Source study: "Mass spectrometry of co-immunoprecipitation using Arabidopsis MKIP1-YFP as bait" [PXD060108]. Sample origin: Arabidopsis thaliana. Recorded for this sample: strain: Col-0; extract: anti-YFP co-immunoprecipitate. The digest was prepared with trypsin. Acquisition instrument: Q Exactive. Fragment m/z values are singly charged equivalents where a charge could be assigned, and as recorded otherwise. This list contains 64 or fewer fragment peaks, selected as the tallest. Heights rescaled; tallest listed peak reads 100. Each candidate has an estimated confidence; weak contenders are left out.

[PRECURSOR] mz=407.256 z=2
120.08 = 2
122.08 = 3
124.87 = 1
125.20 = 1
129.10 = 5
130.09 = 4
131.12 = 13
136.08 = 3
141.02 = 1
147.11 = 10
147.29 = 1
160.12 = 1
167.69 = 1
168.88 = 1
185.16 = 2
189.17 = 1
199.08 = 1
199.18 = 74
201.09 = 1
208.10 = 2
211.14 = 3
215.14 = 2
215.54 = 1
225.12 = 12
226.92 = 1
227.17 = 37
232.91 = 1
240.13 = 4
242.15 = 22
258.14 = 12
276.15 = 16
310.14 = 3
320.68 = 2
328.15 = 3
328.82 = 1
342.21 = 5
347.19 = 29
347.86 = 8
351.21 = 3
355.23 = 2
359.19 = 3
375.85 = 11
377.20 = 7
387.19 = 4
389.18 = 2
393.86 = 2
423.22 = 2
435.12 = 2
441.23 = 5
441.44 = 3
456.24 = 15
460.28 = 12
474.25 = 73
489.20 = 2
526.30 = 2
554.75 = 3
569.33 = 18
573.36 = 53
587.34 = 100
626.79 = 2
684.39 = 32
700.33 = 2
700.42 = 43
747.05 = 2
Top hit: IILPTEK
Probability correct: 99%
Modified residues: none; Elemental formula: C38H68N8O11; Intensity explained: 62%; Backbone bonds with an ion: 6 of 6; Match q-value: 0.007; Neutral mass: 812.497 Da; Order taken from the database: none
Annotated peaks: 147.11: y1, 276.15: y2, 377.20: y3, 474.25: y4, 587.34: y5, 700.42: y6, 227.17: b2, 129.10: y1-18, 130.09: y1-17, 258.14: y2-18, 359.19: y3-18, 456.24: y4-18, 569.33: y5-18, 199.18: a2, 211.14: internal LP, 310.14: internal PTE-18, 328.15: internal PTE, 441.23: internal LPTE